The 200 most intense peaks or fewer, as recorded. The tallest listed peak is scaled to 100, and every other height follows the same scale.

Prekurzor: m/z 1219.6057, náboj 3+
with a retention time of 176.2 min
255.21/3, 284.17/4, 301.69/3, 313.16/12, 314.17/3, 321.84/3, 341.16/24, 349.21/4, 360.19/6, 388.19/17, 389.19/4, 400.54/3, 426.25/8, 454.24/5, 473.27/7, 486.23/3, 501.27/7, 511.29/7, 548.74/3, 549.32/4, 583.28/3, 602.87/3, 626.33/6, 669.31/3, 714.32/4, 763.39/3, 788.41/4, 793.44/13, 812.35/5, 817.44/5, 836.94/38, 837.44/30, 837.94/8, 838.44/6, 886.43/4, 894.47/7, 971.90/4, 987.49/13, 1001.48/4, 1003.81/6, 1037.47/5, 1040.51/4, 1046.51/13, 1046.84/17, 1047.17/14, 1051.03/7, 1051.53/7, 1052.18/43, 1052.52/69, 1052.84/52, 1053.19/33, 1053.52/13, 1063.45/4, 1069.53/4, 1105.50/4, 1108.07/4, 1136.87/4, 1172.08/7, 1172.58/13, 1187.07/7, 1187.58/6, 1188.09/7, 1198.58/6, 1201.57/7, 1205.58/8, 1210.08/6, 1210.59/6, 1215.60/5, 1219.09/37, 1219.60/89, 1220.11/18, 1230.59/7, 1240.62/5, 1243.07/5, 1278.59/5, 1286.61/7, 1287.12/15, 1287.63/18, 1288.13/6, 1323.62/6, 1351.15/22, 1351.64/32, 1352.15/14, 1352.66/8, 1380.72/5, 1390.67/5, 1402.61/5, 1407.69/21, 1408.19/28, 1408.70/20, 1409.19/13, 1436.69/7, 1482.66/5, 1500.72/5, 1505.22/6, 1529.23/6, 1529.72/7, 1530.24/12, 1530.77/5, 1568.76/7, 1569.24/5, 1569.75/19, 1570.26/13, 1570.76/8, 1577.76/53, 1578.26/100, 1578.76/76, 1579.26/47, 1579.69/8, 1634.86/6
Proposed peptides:
1. (ac)-ALYIPGWIENDEIQWNPPRPEINKDDVQHK - 0.90
Modifications: acetylation on the N-terminus
Elemental formula: C166H246N44O50
Error: -2.9 ppm
Organism: Homo sapiens
Measured neutral mass: 3655.795 Da
Labelled peaks: 284.17 is y2 +HK | 511.29 is y4 +VQ | 626.33 is y5 +D | 788.41 is y13++ | 836.94 is y14++ +P | 1051.03 is y17++ +QWN | 1172.08 is y19++ +EI | 1286.61 is y21++ +ND | 1351.15 is y22++ +E | 1407.69 is y23++ +I | 1500.72 is y24++ +W | 1529.23 is y25++ +G | 1577.76 is y26++ +P | 1568.76 is y26-H2O++ | 1219.60 is precursor+++ | 341.16 is internal PGW | 454.24 is internal IPGW | 486.23 is internal GWIE | 583.28 is internal PGWIE | 837.44 is y14++ 13C | 837.94 is y14++ 13C2 | 838.44 is y14++ 13C3 | 1051.53 is y17++ 13C | 1172.58 is y19++ 13C | 1287.12 is y21++ 13C | 1287.63 is y21++ 13C2 | 1288.13 is y21++ 13C3 | 1408.19 is y23++ 13C | 1408.70 is y23++ 13C2 | 1409.19 is y23++ 13C3 | 1578.26 is y26++ 13C | 1578.76 is y26++ 13C2 | 1579.26 is y26++ 13C3

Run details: Sample: Homo sapiens. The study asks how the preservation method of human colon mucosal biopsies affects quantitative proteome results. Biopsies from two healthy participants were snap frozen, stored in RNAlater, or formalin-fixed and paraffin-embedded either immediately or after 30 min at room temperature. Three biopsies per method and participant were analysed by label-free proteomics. Experimental condition: material: colon mucosal biopsy (sigmoid colon); clinical group: healthy; treatment: formalin-fixed paraffin-embedded; time: 30 min at room temperature before stabilization; method: label-free nanoLC-MS/MS, Q Exactive Plus, positive HCD. Fragmentation technique: HCD.